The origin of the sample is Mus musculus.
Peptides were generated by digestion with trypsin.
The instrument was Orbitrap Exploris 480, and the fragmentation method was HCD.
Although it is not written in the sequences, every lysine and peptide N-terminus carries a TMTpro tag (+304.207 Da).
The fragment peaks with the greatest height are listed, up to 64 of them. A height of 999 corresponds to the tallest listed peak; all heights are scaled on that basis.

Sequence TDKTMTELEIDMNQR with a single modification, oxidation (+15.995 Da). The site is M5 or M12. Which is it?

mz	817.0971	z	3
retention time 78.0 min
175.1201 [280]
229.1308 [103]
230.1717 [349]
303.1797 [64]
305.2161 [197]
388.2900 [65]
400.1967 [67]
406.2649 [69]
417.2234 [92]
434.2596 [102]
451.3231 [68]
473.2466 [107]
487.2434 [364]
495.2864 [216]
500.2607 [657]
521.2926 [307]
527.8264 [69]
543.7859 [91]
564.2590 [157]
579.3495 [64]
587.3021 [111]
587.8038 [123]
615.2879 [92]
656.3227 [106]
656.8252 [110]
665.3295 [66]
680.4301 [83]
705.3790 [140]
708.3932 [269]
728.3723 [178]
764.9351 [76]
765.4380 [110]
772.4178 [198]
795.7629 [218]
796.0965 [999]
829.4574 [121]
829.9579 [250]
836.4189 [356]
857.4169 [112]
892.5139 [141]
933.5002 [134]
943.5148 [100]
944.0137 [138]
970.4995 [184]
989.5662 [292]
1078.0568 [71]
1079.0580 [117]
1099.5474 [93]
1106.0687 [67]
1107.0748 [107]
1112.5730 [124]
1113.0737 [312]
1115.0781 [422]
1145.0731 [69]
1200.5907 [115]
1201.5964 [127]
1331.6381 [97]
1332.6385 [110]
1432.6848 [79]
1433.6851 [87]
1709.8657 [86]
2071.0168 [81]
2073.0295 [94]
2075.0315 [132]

The modification is located at M12, i.e. TDKTMTELEIDM(ox)NQR. The assignment to M12 agrees with y4+ at 564.2590, b7++ at 708.3932 and b9++ at 829.4574, while the assignment to M5 does not.

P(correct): 0.99
Matched peaks: 500.26 = y4-CH4SO+, 521.29 = b2+, 175.12 = y1+, 708.39 = b7++, 795.76 = precursor-CH4SO+++, 305.22 = tag ion, 970.50 = y8-CH4SO+, 728.37 = y6-CH4SO+, 564.26 = y4+, 944.01 = b11++ isotope, 1201.60 = y10-CH4SO+ isotope, 829.46 = b9++, 1200.59 = y10-CH4SO+, 857.42 = y7-CH4SO+, 765.44 = b8++ isotope, 1332.64 = y11-CH4SO+ isotope, 943.51 = b11++, 1331.64 = y11-CH4SO+, 1099.55 = y9-CH4SO+, 615.29 = y5-CH4SO+, 417.22 = y3+, 1433.69 = y12-CH4SO+ isotope, 1432.68 = y12-CH4SO+, 764.94 = b8++, 527.83 = b4++, 406.26 = b1+, 400.20 = y3-NH3+, 303.18 = y2+